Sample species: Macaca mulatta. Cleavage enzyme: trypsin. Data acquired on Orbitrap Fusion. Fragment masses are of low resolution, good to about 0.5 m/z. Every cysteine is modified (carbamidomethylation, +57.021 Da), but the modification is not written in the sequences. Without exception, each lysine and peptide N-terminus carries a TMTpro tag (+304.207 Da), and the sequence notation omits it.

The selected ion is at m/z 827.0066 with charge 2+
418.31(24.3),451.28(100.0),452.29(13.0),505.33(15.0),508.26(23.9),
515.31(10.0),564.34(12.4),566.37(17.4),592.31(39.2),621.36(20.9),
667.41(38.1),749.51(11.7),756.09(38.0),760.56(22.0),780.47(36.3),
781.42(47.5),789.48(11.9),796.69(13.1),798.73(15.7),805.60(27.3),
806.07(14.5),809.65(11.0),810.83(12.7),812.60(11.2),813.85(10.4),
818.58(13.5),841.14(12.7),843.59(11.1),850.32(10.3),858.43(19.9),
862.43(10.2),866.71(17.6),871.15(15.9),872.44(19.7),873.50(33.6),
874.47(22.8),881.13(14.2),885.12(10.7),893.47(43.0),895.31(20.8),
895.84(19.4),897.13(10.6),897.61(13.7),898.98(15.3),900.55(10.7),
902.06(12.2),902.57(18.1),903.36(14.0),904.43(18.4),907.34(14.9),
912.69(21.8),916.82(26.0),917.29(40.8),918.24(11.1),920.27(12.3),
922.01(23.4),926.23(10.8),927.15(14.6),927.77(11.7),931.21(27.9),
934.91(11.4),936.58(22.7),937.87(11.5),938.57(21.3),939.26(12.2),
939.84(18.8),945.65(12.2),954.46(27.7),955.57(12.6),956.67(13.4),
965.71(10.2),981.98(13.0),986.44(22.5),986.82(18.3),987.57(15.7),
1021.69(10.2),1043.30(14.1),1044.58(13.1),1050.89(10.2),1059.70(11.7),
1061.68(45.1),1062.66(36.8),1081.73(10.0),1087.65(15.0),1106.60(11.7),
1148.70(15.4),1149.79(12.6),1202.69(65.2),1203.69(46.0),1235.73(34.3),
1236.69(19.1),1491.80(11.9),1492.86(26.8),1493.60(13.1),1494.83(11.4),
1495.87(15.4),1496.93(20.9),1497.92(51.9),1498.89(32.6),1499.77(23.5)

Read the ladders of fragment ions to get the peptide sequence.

Precursor at m/z 827.0066 and 2+, hence neutral mass 1651.999 Da.

y ions in order from the C-terminus, measured from water plus a proton (19.018):
y1 451.28: +432.26 = K(+304.21)
y2 566.37: +115.09 = D
y3 667.41: +101.04 = T
y4 780.47: +113.06 = L/I
y5 893.47: +113.00 = L/I
y7 1061.68: +168.21 = perhaps A + P (order unknown)
y8 1148.70: +87.02 = S
y9 1235.73: +87.03 = S
Difference between MH+ and the last y ion: 417.28 = L/I with the terminal +304.21

b series, N-terminal end first, starting from the mass of a proton (1.007):
b1 418.31: +417.30 = L/I with the terminal +304.21
b2 505.33: +87.02 = S
b3 592.31: +86.98 = S
b(n) 873.50: +281.19 = an unresolved gap
b(n) 1087.65: +214.15 = perhaps D + V, or L/I + T (order unknown)
b(n) 1202.69: +115.04 = D
From the last b ion up to MH+ less water: 432.31 = K(+304.21)

Together the steps give LSS[168.21 Da]LLTDK, with each open stretch written as its mass. I and L are not distinguished.

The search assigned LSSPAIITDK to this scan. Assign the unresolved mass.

168.21: PA, 168.090 by calculation
The peptide's calculated mass is 1652.001 Da.

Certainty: 0.99
Annotated peaks: 418.31 b1; 451.28 y1; 452.29 y1 M+1; 505.33 b2; 564.34 a3; 566.37 y2; 592.31 b3; 667.41 y3; 780.47 y4; 873.50 b6; 874.47 b6 M+1; 893.47 y5; 1044.58 y7-17; 1061.68 y7; 1062.66 y7 M+1; 1087.65 b8; 1148.70 y8; 1149.79 y8 M+1; 1202.69 b9; 1203.69 b9 M+1; 1235.73 y9; 1236.69 y9 M+1